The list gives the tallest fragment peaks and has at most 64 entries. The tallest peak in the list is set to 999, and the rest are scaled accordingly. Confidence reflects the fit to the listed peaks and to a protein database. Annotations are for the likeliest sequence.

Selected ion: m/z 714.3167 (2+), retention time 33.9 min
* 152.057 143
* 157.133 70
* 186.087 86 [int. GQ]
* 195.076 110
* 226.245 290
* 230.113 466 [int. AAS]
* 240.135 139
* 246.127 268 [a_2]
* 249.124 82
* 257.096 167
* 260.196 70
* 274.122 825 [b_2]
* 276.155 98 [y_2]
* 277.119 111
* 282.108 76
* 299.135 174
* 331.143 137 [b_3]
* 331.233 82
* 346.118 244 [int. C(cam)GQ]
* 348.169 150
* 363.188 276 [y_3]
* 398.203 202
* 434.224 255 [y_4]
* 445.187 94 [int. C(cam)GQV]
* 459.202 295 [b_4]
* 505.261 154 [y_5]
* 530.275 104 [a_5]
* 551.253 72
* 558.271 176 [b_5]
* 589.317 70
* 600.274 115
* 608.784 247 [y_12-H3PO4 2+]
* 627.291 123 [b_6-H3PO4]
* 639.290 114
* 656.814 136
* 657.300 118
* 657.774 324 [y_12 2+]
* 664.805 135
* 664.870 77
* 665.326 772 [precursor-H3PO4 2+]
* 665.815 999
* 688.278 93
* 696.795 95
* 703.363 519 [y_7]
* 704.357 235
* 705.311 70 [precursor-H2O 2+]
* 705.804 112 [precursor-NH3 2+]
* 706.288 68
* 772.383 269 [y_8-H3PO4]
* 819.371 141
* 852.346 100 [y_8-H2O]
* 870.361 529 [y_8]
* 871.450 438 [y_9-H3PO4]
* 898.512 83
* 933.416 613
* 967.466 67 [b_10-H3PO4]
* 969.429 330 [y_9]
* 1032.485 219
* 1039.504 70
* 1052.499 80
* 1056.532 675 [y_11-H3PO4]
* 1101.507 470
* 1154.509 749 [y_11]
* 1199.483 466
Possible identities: {"LC(cam)GQVS(ph)PTAASEK": "high, 99%"}
Modifications: carbamidomethylation on C2 and phosphorylation on S6; Formula: C55H95N16O24PS; Precursor error: +1.8 ppm; Intensity explained: 58%; Cleavages seen: 10 of 12; Precursor neutral mass: 1426.619 Da; Residues the ladder does not order: P7-T8, E12-K13

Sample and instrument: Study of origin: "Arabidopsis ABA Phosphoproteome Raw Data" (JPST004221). The sample was obtained from Arabidopsis thaliana. Sample conditions: strain: Col-0; genotype: wild type; material: root; treatment: abscisic acid (ABA); dose: 50 µM; time: 0 min; extract: phosphopeptide enrichment (HAMMOC). Digestion of the proteins employed trypsin. How were the spectra acquired? On Q Exactive, using HCD.